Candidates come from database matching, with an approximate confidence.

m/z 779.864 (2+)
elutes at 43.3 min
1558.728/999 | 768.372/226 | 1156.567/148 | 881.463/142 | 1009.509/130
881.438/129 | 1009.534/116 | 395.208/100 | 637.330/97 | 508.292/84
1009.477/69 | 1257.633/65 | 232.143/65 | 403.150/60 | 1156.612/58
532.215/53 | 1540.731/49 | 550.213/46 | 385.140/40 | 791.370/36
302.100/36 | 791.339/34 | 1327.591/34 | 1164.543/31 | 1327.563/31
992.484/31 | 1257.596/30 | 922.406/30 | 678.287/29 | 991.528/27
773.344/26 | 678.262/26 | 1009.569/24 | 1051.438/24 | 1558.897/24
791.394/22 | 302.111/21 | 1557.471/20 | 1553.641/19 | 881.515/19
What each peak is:
232.143	y2
302.100	b3
385.140	b4-H2O
395.208	y3
403.150	b4
508.292	y4
550.213	b5
637.330	y5
678.262	b6
768.372	y6
773.344	b7-H2O
791.370	b7
881.463	y7
922.406	b8
992.484	y8-NH3
1009.509	y8
1051.438	b9
1156.567	y9
1164.543	b10
1257.633	y10
1327.591	b11
1558.728	precursor
First choice: DGETFQLMELYGR
Certainty: 0.99
Theoretical neutral mass: 1557.7133 Da | Bond coverage: 9 of 12 | Neutral mass: 1557.713 Da | Order taken from the database: D1-E3, G12-R13

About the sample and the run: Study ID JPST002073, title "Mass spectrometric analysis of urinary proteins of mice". Sample from Mus musculus. The sample: material: urine. The proteins underwent trypsin digestion. The mass spectrometer was TripleTOF 5600.